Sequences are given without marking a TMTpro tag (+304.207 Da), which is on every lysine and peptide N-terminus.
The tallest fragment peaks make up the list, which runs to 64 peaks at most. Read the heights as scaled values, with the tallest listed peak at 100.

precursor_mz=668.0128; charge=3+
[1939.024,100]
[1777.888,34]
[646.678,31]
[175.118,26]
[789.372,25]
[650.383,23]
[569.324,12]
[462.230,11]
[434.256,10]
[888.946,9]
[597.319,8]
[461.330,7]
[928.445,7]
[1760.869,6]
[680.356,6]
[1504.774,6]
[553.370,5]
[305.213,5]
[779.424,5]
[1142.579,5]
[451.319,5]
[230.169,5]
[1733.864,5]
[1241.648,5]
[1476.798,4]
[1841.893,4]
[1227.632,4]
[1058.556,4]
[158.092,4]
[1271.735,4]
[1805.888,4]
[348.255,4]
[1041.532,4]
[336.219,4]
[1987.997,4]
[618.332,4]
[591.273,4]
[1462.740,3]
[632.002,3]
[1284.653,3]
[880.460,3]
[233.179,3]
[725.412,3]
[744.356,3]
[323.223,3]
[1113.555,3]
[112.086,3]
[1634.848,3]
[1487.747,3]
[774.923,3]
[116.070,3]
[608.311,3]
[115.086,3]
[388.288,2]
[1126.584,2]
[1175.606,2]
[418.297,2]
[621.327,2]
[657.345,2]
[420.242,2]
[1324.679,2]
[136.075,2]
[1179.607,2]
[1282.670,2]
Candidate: EYM[Oxidation]VTIRPTEASER
P(correct): 0.99
Modifications: oxidation on M3
Elemental formula: C79[13C]7H141N21[15N]2O29S
Precursor error: +0.2 ppm
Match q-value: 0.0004
Protein: Docking protein 2 (Dok2, O70469)
Location: 152-165
Organism: Mus musculus
Order not fixed by the main ion series: V4-T5, I6-R7, P8-T9, A11-E13
Matched peaks: 175.118 is y1 +R | 462.230 is y4 +ASE | 591.273 is y5 +E | 789.372 is y7 +PT | 1058.556 is y9 +IR | 434.256 is b1 +E | 597.319 is b2 +Y | 744.356 is b3 +M[Oxidation] | 158.092 is y1-NH3 | 928.445 is y8-NH3 | 1041.532 is y9-NH3 | 1142.579 is y10-NH3 | 1241.648 is y11-NH3 | 621.327 is y11-NH3^2+ | 1504.774 is y13-CH4SO | 680.356 is b3-CH4SO | 779.424 is b4-CH4SO | 1476.798 is b10-CH4SO | 569.324 is a2 | 646.678 is precursor-CH4SO^3+ | 112.086 is imm(R-NH3) | 136.075 is imm(Y) | 305.213 is whole tag

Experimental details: The sample is from Mus musculus. Conditions of this sample: strain: C57BL/6J; genotype: wild type; mixed in run: ages 6, 15, 24 and 30 months. enzyme=trypsin. Instrument: Orbitrap Fusion Lumos.